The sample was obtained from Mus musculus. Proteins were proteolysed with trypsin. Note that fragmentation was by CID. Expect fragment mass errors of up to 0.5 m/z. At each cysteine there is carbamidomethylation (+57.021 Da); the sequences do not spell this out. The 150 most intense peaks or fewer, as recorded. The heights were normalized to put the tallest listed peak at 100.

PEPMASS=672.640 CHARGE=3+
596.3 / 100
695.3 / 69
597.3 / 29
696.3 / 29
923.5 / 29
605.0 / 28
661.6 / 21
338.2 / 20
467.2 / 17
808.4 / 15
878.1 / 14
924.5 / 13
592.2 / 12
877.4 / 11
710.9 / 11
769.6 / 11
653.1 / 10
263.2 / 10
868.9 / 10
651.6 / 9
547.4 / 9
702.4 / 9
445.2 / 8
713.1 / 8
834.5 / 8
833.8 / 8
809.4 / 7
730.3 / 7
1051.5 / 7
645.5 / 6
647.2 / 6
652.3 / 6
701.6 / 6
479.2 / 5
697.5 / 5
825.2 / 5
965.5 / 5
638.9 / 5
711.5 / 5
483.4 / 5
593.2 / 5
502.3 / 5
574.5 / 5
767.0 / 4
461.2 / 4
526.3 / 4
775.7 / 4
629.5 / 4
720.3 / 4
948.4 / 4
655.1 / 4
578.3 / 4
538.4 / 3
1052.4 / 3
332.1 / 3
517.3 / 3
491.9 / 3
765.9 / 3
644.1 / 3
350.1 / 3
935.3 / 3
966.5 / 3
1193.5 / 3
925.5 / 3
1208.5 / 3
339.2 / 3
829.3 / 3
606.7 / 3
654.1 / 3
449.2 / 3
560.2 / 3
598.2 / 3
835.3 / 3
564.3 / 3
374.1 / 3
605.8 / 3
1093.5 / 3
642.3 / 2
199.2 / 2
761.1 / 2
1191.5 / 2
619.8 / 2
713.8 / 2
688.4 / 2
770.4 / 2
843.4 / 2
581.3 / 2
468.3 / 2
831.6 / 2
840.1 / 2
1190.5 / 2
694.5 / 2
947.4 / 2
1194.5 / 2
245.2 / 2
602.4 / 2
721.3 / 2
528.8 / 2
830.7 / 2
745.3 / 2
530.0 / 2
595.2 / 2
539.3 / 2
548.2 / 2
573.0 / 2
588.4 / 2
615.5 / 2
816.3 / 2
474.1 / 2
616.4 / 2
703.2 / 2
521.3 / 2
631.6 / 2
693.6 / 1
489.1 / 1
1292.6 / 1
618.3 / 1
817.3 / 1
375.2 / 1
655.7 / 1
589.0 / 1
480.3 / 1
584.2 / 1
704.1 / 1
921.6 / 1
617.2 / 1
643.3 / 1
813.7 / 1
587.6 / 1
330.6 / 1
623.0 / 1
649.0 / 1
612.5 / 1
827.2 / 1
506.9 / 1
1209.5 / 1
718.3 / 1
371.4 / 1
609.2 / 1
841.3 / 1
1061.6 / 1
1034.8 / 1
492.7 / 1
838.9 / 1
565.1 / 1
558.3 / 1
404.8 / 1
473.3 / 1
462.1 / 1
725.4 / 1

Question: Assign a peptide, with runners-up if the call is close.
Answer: M[Oxidation]DSELKNMQDLVEEYR (prob. 0.99)

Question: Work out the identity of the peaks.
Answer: b2 = 263.2 | b3-H2O = 332.1 | y2 = 338.2 | b3 = 350.1 | b4-H2O = 461.2 | b4-H2O isotope = 462.1 | y3 = 467.2 | y3 isotope = 468.3 | b4 = 479.2 | b4 isotope = 480.3 | b8²⁺ = 483.4 | y8²⁺ = 526.3 | b9²⁺ = 547.4 | y4-H2O = 578.3 | b5 = 592.2 | b5 isotope = 593.2 | y4 = 596.3 | y4 isotope = 597.3 | b10²⁺ = 605.0 | b11²⁺ = 661.6 | y5 = 695.3 | y5 isotope = 696.3 | b12²⁺ = 710.9 | y11²⁺ = 713.1 | b6 = 720.3 | b6 isotope = 721.3 | y12²⁺ = 769.6 | y6 = 808.4 | y6 isotope = 809.4 | b7 = 834.5 | b7 isotope = 835.3 | b14²⁺ = 840.1 | y14-NH3²⁺ or y14-H2O²⁺ = 868.9 | y14²⁺ = 877.4 | y7 = 923.5 | y7 isotope = 924.5 | b8 = 965.5 | b8 isotope = 966.5 | y8 = 1051.5 | y8 isotope = 1052.4 | b9 = 1093.5 | b10-H2O = 1190.5 | b10 = 1208.5 | b10 isotope = 1209.5

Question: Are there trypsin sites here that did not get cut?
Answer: It contains 1, located after K6.

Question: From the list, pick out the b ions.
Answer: b2, b3, b4, b5, b6, b7, b8, b9, b10, b11, b12 and b14.

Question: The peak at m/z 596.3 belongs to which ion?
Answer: Ion y4 is the peak at m/z 596.3: the last 4 residues (EEYR), charge 1+.

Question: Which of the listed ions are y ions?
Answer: y2, y3, y4, y5, y6, y7, y8, y11, y12 and y14.